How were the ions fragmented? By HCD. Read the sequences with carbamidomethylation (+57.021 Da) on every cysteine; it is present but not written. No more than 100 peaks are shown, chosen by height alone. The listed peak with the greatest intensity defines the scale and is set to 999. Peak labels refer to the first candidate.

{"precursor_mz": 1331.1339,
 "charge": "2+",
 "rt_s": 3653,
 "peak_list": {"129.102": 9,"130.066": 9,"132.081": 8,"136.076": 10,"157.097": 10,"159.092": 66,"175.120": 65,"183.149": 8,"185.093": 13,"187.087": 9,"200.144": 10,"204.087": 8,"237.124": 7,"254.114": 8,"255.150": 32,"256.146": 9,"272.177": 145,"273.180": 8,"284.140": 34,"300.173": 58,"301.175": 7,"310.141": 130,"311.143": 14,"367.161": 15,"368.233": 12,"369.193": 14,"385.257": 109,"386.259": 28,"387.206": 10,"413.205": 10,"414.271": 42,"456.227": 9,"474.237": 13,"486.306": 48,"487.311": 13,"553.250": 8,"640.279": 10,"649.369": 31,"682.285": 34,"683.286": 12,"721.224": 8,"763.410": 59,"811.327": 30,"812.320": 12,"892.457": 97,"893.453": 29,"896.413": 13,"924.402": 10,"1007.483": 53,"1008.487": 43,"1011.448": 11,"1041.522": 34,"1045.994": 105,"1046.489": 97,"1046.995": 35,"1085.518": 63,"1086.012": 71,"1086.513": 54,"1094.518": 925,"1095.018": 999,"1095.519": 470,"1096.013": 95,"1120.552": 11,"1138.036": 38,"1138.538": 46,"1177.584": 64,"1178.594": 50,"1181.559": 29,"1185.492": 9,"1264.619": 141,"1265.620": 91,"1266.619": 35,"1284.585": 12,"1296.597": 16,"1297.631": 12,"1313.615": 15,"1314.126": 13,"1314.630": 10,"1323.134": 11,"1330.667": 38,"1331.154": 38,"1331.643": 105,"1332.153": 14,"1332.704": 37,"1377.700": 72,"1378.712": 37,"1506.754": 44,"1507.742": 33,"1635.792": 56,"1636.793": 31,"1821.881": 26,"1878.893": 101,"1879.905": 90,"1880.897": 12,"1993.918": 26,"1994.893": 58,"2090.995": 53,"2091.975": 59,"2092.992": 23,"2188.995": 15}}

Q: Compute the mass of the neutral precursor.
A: From (m/z − 1.00728) × 2 we get 2660.253 Da.

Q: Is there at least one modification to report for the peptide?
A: Yes, it has deamidation on N7.

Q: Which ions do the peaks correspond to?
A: y(1) at 175.12, y(3) at 385.26, y(4) at 486.31, y(5) at 649.37, y(6) at 763.41, y(7) at 892.46, y(8) at 1007.48, y(10) at 1177.58, y(11) at 1264.62, y(12) at 1377.70, y(13) at 1506.75, y(14) at 1635.79, y(15) at 1821.88, y(16) at 1878.89, y(17) at 1993.92, y(18) at 2091.00, y(18)++ at 1045.99, y(19)++ at 1094.52, y(20)++ at 1138.04, y(21)++ at 1181.56, b(2) at 300.17, b(3) at 387.21, b(4) at 474.24, y(3)-NH3 at 368.23, y(19)-H2O++ at 1085.52, b(3)-H2O at 369.19, b(4)-H2O at 456.23, b(18)-H2O at 1994.89, a(2) at 272.18, int SP-CO at 157.10, int SP at 185.09, int PPN[Deamidated] at 310.14, int PPN[Deamidated]G at 367.16, int PPN[Deamidated]GWE at 682.29, immonium Y at 136.08, immonium W at 159.09, a(2) isotope at 273.18, b(2) isotope at 301.18, int PPN[Deamidated] isotope at 311.14, y(3) isotope at 386.26, y(4) isotope at 487.31, int PPN[Deamidated]GWE isotope at 683.29, y(7) isotope at 893.45, y(8) isotope at 1008.49, y(18)++ isotope at 1046.49, y(18)++ 2nd isotope at 1047.00, y(19)-H2O++ isotope at 1086.01, y(19)-H2O++ 2nd isotope at 1086.51, y(19)++ isotope at 1095.02, y(19)++ 2nd isotope at 1095.52, y(19)++ 3rd isotope at 1096.01, y(20)++ isotope at 1138.54, y(10) isotope at 1178.59, y(11) isotope at 1265.62, y(11) 2nd isotope at 1266.62, y(12) isotope at 1378.71, y(14) isotope at 1636.79, y(16) isotope at 1879.91, y(16) 2nd isotope at 1880.90

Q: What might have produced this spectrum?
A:
- WISSPPN[Deamidated]GWEEISGLDENYTPIR: almost certain

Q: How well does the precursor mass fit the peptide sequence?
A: The computed m/z is 1331.1270; the error is therefore +5.2 ppm.

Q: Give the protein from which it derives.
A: Ephrin type-A receptor 7 (EPHA7, Q15375), residues 47 to 69.

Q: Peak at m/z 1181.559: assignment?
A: Identity of m/z 1181.559: y(21)++ - the last 21 residues (SSPPNGWEEISGLDENYTPIR), charge 2+.

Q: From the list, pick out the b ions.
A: b2, b3 and b4.